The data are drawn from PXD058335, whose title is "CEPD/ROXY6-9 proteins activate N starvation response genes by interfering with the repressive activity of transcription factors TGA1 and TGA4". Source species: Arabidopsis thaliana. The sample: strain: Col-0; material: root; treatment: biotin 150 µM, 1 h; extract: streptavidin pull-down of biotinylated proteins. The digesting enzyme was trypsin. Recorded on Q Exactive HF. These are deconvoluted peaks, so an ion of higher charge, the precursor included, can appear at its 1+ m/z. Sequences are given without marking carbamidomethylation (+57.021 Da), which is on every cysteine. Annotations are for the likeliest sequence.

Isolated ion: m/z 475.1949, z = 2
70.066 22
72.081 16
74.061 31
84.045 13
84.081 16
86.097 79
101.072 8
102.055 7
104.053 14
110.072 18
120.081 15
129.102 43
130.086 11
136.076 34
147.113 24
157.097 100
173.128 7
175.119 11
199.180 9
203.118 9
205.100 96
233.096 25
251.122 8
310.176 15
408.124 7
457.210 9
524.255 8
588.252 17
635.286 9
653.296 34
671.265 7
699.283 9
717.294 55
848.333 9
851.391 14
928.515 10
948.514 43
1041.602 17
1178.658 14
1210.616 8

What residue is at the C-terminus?
Lysine [K].

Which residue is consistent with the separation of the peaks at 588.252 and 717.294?
The difference is 129.042, which corresponds to glutamate (E), residue mass 129.043.

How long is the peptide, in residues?
Number of residues: 7.

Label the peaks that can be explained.
y1 +K: 147.113
y2 +Y: 310.176
y3 +M[Oxidation]: 457.210
y4 +M: 588.252
y5 +E: 717.294
y6 +M: 848.333
b2 +TM: 233.096
y1-H2O: 129.102
y1-NH3: 130.086
y4-CH4SO: 524.255
y5-CH4SO: 653.296
y5-H2O: 699.283
a1: 74.061
a2: 205.100
int(EMM[Oxidation]): 408.124
E-H2O immonium: 84.045
K-NH3 immonium: 84.081
E immonium: 102.055
M immonium: 104.053
Y immonium: 136.076

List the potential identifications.
#1 TMEMM[Oxidation]YK (fairly high)

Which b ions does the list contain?
b2.

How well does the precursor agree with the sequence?
Against the calculated m/z of 475.1950, the error is -0.3 ppm.

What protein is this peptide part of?
Phospholipase D alpha 1 (PLDALPHA1, Q38882), residues 594 to 600 (not unique: other genes encoding it, 5).